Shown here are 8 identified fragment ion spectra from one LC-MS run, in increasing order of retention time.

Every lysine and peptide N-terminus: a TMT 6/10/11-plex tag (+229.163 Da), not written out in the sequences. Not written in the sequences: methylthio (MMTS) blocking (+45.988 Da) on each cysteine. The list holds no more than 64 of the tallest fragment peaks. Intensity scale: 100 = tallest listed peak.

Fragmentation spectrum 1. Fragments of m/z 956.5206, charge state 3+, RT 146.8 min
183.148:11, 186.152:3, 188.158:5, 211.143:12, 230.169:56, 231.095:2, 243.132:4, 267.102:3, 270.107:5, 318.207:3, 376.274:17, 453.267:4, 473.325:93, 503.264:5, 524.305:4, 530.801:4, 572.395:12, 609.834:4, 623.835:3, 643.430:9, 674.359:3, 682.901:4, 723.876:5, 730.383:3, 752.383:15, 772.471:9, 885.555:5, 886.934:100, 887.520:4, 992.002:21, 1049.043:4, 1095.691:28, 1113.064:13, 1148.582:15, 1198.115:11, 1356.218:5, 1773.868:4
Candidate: SGEAKEGEEAGPGDPLLEAVPK (prob. 99%)
Peak assignments:
183.148:11 = int. PL-CO, 186.152:3 = unassigned, 188.158:5 = unassigned, 211.143:12 = int. PL, 230.169:56 = intact tag, 231.095:2 = unassigned, 243.132:4 = int. LE, 267.102:3 = unassigned, 270.107:5 = int. PGD, 318.207:3 = unassigned, 376.274:17 = y1, 453.267:4 = int. PLLE, 473.325:93 = y2, 503.264:5 = b3, 524.305:4 = int. PLLEA, 530.801:4 = b6(2+), 572.395:12 = y3, 609.834:4 = unassigned, 623.835:3 = b8(2+), 643.430:9 = y4, 674.359:3 = unassigned, 682.901:4 = y11(2+), 723.876:5 = b10(2+), 730.383:3 = unassigned, 752.383:15 = b11(2+), 772.471:9 = y5, 885.555:5 = y6, 886.934:100 = b14(2+), 887.520:4 = unassigned, 992.002:21 = b16(2+), 1049.043:4 = unassigned, 1095.691:28 = y8, 1113.064:13 = b18(2+), 1148.582:15 = b19(2+), 1198.115:11 = b20(2+), 1356.218:5 = unassigned, 1773.868:4 = unassigned

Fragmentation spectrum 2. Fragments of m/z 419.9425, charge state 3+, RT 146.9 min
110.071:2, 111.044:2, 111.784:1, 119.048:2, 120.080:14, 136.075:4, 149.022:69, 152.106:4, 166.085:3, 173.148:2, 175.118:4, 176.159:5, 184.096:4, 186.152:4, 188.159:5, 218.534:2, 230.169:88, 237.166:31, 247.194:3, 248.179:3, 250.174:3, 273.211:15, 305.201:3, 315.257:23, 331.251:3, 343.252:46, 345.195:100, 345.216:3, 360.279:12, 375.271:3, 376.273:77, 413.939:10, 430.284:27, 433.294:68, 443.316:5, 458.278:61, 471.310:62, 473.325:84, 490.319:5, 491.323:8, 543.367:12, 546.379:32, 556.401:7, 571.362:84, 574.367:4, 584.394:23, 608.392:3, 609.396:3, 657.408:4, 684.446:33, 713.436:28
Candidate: DLLLTPK (prob. 85%); DLILTPK (prob. 10%)
The I/L forms fit the peaks equally well.
Peak assignments (first sequence):
110.071:2 = unassigned, 111.044:2 = unassigned, 111.784:1 = unassigned, 119.048:2 = unassigned, 120.080:14 = unassigned, 136.075:4 = unassigned, 149.022:69 = unassigned, 152.106:4 = unassigned, 166.085:3 = unassigned, 173.148:2 = unassigned, 175.118:4 = unassigned, 176.159:5 = unassigned, 184.096:4 = unassigned, 186.152:4 = unassigned, 188.159:5 = unassigned, 218.534:2 = unassigned, 230.169:88 = intact tag, 237.166:31 = y2(2+), 247.194:3 = unassigned, 248.179:3 = unassigned, 250.174:3 = unassigned, 273.211:15 = unassigned, 305.201:3 = unassigned, 315.257:23 = unassigned, 331.251:3 = unassigned, 343.252:46 = unassigned, 345.195:100 = b1, 345.216:3 = unassigned, 360.279:12 = unassigned, 375.271:3 = unassigned, 376.273:77 = y1, 413.939:10 = precursor-H2O(3+), 430.284:27 = a2, 433.294:68 = unassigned, 443.316:5 = unassigned, 458.278:61 = b2, 471.310:62 = unassigned, 473.325:84 = y2, 490.319:5 = unassigned, 491.323:8 = unassigned, 543.367:12 = a3, 546.379:32 = unassigned, 556.401:7 = unassigned, 571.362:84 = b3, 574.367:4 = y3, 584.394:23 = unassigned, 608.392:3 = unassigned, 609.396:3 = unassigned, 657.408:4 = unassigned, 684.446:33 = b4, 713.436:28 = unassigned

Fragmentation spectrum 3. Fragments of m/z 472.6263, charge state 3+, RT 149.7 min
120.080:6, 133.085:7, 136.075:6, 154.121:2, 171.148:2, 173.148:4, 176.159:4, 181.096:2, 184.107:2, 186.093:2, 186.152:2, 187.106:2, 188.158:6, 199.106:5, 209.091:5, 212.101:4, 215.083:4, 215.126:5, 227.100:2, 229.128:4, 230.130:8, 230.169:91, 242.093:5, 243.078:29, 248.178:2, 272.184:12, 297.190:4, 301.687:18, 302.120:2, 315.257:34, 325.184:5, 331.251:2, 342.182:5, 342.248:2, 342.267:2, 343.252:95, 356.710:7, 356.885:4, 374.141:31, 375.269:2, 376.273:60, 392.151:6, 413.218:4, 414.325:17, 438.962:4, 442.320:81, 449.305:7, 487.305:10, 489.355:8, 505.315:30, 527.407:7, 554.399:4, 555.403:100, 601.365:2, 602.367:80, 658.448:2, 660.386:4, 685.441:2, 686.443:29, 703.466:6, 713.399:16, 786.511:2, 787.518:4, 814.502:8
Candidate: LVLMQPEK (prob. 99%)
Peak assignments:
120.080:6 = unassigned, 133.085:7 = unassigned, 136.075:6 = unassigned, 154.121:2 = unassigned, 171.148:2 = unassigned, 173.148:4 = unassigned, 176.159:4 = unassigned, 181.096:2 = unassigned, 184.107:2 = unassigned, 186.093:2 = unassigned, 186.152:2 = unassigned, 187.106:2 = unassigned, 188.158:6 = unassigned, 199.106:5 = int. PE-CO, 209.091:5 = int. PE-H2O, 212.101:4 = unassigned, 215.083:4 = unassigned, 215.126:5 = unassigned, 227.100:2 = int. PE, 229.128:4 = unassigned, 230.130:8 = unassigned, 230.169:91 = intact tag, 242.093:5 = unassigned, 243.078:29 = unassigned, 248.178:2 = unassigned, 272.184:12 = unassigned, 297.190:4 = unassigned, 301.687:18 = y3(2+), 302.120:2 = unassigned, 315.257:34 = a1, 325.184:5 = unassigned, 331.251:2 = unassigned, 342.182:5 = unassigned, 342.248:2 = unassigned, 342.267:2 = unassigned, 343.252:95 = b1, 356.710:7 = y4-H2O(2+), 356.885:4 = unassigned, 374.141:31 = unassigned, 375.269:2 = unassigned, 376.273:60 = y1, 392.151:6 = unassigned, 413.218:4 = unassigned, 414.325:17 = a2, 438.962:4 = unassigned, 442.320:81 = b2, 449.305:7 = unassigned, 487.305:10 = y2-H2O, 489.355:8 = unassigned, 505.315:30 = y2, 527.407:7 = a3, 554.399:4 = unassigned, 555.403:100 = b3, 601.365:2 = unassigned, 602.367:80 = y3, 658.448:2 = a4, 660.386:4 = unassigned, 685.441:2 = unassigned, 686.443:29 = b4, 703.466:6 = unassigned, 713.399:16 = y4-NH3, 786.511:2 = a5, 787.518:4 = unassigned, 814.502:8 = b5

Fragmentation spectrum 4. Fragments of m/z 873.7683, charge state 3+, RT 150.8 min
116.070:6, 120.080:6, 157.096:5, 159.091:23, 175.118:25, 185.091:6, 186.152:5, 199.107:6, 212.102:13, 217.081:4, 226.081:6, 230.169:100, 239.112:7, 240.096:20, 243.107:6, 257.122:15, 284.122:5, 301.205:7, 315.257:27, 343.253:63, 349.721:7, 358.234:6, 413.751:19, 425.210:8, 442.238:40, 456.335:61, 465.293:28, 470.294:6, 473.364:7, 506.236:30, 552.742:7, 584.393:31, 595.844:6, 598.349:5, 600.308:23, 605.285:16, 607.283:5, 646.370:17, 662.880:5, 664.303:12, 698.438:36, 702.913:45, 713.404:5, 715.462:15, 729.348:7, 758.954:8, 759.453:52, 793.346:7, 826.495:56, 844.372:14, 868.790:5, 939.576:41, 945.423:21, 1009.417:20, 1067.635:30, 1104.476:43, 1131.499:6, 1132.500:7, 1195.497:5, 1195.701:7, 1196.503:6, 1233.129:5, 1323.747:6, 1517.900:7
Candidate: LLQNQIQQQTWTDEGTPSM(ox)R (prob. 99%)
Peak assignments:
116.070:6 = unassigned, 120.080:6 = unassigned, 157.096:5 = int. PS-CO, 159.091:23 = Imm-W, 175.118:25 = y1, 185.091:6 = int. PS, 186.152:5 = unassigned, 199.107:6 = int. TP, 212.102:13 = unassigned, 217.081:4 = int. TD, 226.081:6 = unassigned, 230.169:100 = intact tag, 239.112:7 = unassigned, 240.096:20 = unassigned, 243.107:6 = int. QN, 257.122:15 = int. QQ, 284.122:5 = unassigned, 301.205:7 = unassigned, 315.257:27 = a1, 343.253:63 = b1, 349.721:7 = unassigned, 358.234:6 = unassigned, 413.751:19 = unassigned, 425.210:8 = unassigned, 442.238:40 = y4-CH4SO, 456.335:61 = b2, 465.293:28 = unassigned, 470.294:6 = unassigned, 473.364:7 = unassigned, 506.236:30 = y4, 552.742:7 = unassigned, 584.393:31 = b3, 595.844:6 = unassigned, 598.349:5 = unassigned, 600.308:23 = y6-CH4SO, 605.285:16 = unassigned, 607.283:5 = y5, 646.370:17 = unassigned, 662.880:5 = unassigned, 664.303:12 = y6, 698.438:36 = b4, 702.913:45 = unassigned, 713.404:5 = unassigned, 715.462:15 = unassigned, 729.348:7 = y7-CH4SO, 758.954:8 = unassigned, 759.453:52 = unassigned, 793.346:7 = y7, 826.495:56 = b5, 844.372:14 = y8-CH4SO, 868.790:5 = unassigned, 939.576:41 = b6, 945.423:21 = y9-CH4SO, 1009.417:20 = y9, 1067.635:30 = b7, 1104.476:43 = unassigned, 1131.499:6 = y10-CH4SO, 1132.500:7 = y10-CH4SO+i, 1195.497:5 = y10, 1195.701:7 = b8, 1196.503:6 = y10+i, 1233.129:5 = unassigned, 1323.747:6 = b9, 1517.900:7 = unassigned

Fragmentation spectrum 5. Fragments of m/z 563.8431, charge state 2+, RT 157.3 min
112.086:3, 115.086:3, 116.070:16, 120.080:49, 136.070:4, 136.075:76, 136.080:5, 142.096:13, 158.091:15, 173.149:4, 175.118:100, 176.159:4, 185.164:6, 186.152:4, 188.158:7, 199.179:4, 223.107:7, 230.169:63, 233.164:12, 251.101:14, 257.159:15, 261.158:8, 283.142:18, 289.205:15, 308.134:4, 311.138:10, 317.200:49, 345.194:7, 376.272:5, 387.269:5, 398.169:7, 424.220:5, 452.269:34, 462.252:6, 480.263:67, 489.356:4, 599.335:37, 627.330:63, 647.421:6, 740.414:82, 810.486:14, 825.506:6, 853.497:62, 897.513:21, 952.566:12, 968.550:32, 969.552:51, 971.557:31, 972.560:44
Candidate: SYFLIVR (prob. 99%)
Peak assignments:
112.086:3 = Imm-R-NH3, 115.086:3 = unassigned, 116.070:16 = unassigned, 120.080:49 = Imm-F, 136.070:4 = unassigned, 136.075:76 = Imm-Y, 136.080:5 = unassigned, 142.096:13 = unassigned, 158.091:15 = y1-NH3, 173.149:4 = unassigned, 175.118:100 = y1, 176.159:4 = unassigned, 185.164:6 = unassigned, 186.152:4 = unassigned, 188.158:7 = unassigned, 199.179:4 = unassigned, 223.107:7 = unassigned, 230.169:63 = intact tag, 233.164:12 = int. FL-CO, 251.101:14 = unassigned, 257.159:15 = y2-NH3, 261.158:8 = int. FL, 283.142:18 = int. YF-CO, 289.205:15 = a1, 308.134:4 = unassigned, 311.138:10 = int. YF, 317.200:49 = b1, 345.194:7 = unassigned, 376.272:5 = unassigned, 387.269:5 = y3, 398.169:7 = unassigned, 424.220:5 = int. YFL, 452.269:34 = a2, 462.252:6 = b2-H2O, 480.263:67 = b2, 489.356:4 = unassigned, 599.335:37 = a3, 627.330:63 = b3, 647.421:6 = y5, 740.414:82 = b4, 810.486:14 = y6, 825.506:6 = a5, 853.497:62 = b5, 897.513:21 = unassigned, 952.566:12 = b6, 968.550:32 = unassigned, 969.552:51 = unassigned, 971.557:31 = unassigned, 972.560:44 = unassigned

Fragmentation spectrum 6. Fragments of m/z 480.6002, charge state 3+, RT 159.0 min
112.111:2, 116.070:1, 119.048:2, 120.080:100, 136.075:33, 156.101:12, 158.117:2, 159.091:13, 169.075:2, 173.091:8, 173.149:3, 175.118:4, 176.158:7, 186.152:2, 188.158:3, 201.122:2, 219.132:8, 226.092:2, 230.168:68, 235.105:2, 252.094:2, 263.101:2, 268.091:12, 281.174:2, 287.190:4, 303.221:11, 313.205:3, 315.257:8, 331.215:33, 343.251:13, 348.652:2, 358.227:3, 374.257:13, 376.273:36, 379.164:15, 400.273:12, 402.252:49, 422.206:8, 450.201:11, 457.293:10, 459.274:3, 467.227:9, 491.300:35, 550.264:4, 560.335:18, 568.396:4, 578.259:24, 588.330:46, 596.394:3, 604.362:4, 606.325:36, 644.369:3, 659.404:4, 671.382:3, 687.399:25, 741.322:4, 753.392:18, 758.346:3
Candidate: TAWVFDDK (prob. 99%)
Peak assignments:
112.111:2 = unassigned, 116.070:1 = unassigned, 119.048:2 = unassigned, 120.080:100 = Imm-F, 136.075:33 = unassigned, 156.101:12 = unassigned, 158.117:2 = unassigned, 159.091:13 = Imm-W, 169.075:2 = unassigned, 173.091:8 = unassigned, 173.149:3 = unassigned, 175.118:4 = unassigned, 176.158:7 = unassigned, 186.152:2 = unassigned, 188.158:3 = unassigned, 201.122:2 = unassigned, 219.132:8 = unassigned, 226.092:2 = unassigned, 230.168:68 = intact tag, 235.105:2 = int. FD-CO, 252.094:2 = unassigned, 263.101:2 = int. FD, 268.091:12 = unassigned, 281.174:2 = unassigned, 287.190:4 = unassigned, 303.221:11 = a1, 313.205:3 = unassigned, 315.257:8 = unassigned, 331.215:33 = b1, 343.251:13 = unassigned, 348.652:2 = unassigned, 358.227:3 = unassigned, 374.257:13 = a2, 376.273:36 = y1, 379.164:15 = unassigned, 400.273:12 = unassigned, 402.252:49 = b2, 422.206:8 = unassigned, 450.201:11 = unassigned, 457.293:10 = unassigned, 459.274:3 = unassigned, 467.227:9 = unassigned, 491.300:35 = y2, 550.264:4 = unassigned, 560.335:18 = a3, 568.396:4 = unassigned, 578.259:24 = unassigned, 588.330:46 = b3, 596.394:3 = unassigned, 604.362:4 = unassigned, 606.325:36 = y3, 644.369:3 = unassigned, 659.404:4 = a4, 671.382:3 = unassigned, 687.399:25 = b4, 741.322:4 = unassigned, 753.392:18 = y4, 758.346:3 = unassigned

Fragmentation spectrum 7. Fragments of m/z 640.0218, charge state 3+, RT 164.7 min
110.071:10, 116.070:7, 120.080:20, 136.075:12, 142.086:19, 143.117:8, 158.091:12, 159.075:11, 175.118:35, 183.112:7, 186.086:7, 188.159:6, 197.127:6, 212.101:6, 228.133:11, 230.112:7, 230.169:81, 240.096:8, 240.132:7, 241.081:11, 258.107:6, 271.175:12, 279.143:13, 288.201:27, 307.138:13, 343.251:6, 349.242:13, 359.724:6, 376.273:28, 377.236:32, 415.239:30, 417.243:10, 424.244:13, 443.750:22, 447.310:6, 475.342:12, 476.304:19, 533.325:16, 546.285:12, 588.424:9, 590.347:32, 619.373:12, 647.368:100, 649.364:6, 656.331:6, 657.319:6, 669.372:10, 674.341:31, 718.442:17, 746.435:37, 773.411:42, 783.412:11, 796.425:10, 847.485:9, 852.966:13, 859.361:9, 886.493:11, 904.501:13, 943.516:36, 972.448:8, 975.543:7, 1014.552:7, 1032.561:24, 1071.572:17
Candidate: FVGGGVTGAGLVQEEIR (prob. 99%)
Peak assignments:
110.071:10 = unassigned, 116.070:7 = unassigned, 120.080:20 = Imm-F, 136.075:12 = unassigned, 142.086:19 = unassigned, 143.117:8 = unassigned, 158.091:12 = y1-NH3, 159.075:11 = int. TG, 175.118:35 = y1, 183.112:7 = unassigned, 186.086:7 = int. GAG, 188.159:6 = unassigned, 197.127:6 = unassigned, 212.101:6 = int. TGA-H2O, 228.133:11 = int. VQ, 230.112:7 = int. TGA, 230.169:81 = intact tag, 240.096:8 = int. QE-H2O, 240.132:7 = unassigned, 241.081:11 = unassigned, 258.107:6 = int. QE, 271.175:12 = y2-NH3, 279.143:13 = unassigned, 288.201:27 = y2, 307.138:13 = unassigned, 343.251:6 = unassigned, 349.242:13 = a1, 359.724:6 = unassigned, 376.273:28 = unassigned, 377.236:32 = b1, 415.239:30 = unassigned, 417.243:10 = y3, 424.244:13 = unassigned, 443.750:22 = y7(2+), 447.310:6 = unassigned, 475.342:12 = unassigned, 476.304:19 = b2, 533.325:16 = b3, 546.285:12 = y4, 588.424:9 = unassigned, 590.347:32 = b4, 619.373:12 = a5, 647.368:100 = b5, 649.364:6 = unassigned, 656.331:6 = y5-H2O, 657.319:6 = y5-NH3, 669.372:10 = unassigned, 674.341:31 = y5, 718.442:17 = a6, 746.435:37 = b6, 773.411:42 = y6, 783.412:11 = unassigned, 796.425:10 = unassigned, 847.485:9 = b7, 852.966:13 = unassigned, 859.361:9 = unassigned, 886.493:11 = y7, 904.501:13 = b8, 943.516:36 = y8, 972.448:8 = unassigned, 975.543:7 = b9, 1014.552:7 = y9, 1032.561:24 = b10, 1071.572:17 = y10

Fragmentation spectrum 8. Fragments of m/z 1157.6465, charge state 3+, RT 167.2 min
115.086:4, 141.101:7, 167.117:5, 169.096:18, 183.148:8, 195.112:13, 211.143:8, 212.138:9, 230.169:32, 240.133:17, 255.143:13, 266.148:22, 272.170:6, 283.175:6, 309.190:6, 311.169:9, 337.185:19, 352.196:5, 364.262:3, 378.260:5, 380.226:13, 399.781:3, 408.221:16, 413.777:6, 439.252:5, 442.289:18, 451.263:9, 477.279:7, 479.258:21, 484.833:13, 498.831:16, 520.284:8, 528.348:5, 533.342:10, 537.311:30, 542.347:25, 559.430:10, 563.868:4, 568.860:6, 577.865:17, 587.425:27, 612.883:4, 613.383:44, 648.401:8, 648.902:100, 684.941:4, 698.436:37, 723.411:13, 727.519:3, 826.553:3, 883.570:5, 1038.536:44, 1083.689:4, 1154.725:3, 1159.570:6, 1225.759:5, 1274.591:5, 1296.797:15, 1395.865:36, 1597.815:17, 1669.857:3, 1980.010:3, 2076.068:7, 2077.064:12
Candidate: KPAAGLSAAAVPPAAAAPLLDFSSDSVPPAPR (prob. 99%)
Peak assignments:
115.086:4 = unassigned, 141.101:7 = int. PA-CO, 167.117:5 = int. PP-CO, 169.096:18 = int. PA, 183.148:8 = int. PL-CO, 195.112:13 = int. PP, 211.143:8 = int. PL, 212.138:9 = unassigned, 230.169:32 = intact tag, 240.133:17 = int. PAA, 255.143:13 = y2-NH3, 266.148:22 = int. PPA, 272.170:6 = y2, 283.175:6 = unassigned, 309.190:6 = unassigned, 311.169:9 = int. PAAA, 337.185:19 = int. PPAA, 352.196:5 = unassigned, 364.262:3 = unassigned, 378.260:5 = b3(2+), 380.226:13 = unassigned, 399.781:3 = unassigned, 408.221:16 = int. PPAAA, 413.777:6 = b4(2+), 439.252:5 = int. PLLD, 442.289:18 = b5(2+), 451.263:9 = unassigned, 477.279:7 = unassigned, 479.258:21 = int. PPAAAA, 484.833:13 = unassigned, 498.831:16 = b6(2+), 520.284:8 = y5-NH3, 528.348:5 = unassigned, 533.342:10 = b7-H2O(2+), 537.311:30 = y5, 542.347:25 = b7(2+), 559.430:10 = a1, 563.868:4 = unassigned, 568.860:6 = b8-H2O(2+), 577.865:17 = b8(2+), 587.425:27 = b1, 612.883:4 = unassigned, 613.383:44 = b9(2+), 648.401:8 = unassigned, 648.902:100 = b10(2+), 684.941:4 = unassigned, 698.436:37 = b11(2+), 723.411:13 = y7, 727.519:3 = a3, 826.553:3 = b4, 883.570:5 = b5, 1038.536:44 = y21(2+), 1083.689:4 = b7, 1154.725:3 = b8, 1159.570:6 = y11, 1225.759:5 = b9, 1274.591:5 = y12, 1296.797:15 = b10, 1395.865:36 = b11, 1597.815:17 = y15, 1669.857:3 = unassigned, 1980.010:3 = unassigned, 2076.068:7 = y21, 2077.064:12 = y21+i

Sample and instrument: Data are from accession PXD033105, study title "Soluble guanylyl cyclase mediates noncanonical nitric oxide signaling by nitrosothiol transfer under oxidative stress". Organisms in this study: Mus musculus and Rattus norvegicus. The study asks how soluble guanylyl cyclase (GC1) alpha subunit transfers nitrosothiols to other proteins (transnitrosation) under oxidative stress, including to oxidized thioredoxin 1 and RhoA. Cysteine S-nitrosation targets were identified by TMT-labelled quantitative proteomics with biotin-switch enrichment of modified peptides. For digestion, trypsin was used. The instrument was Q Exactive HF.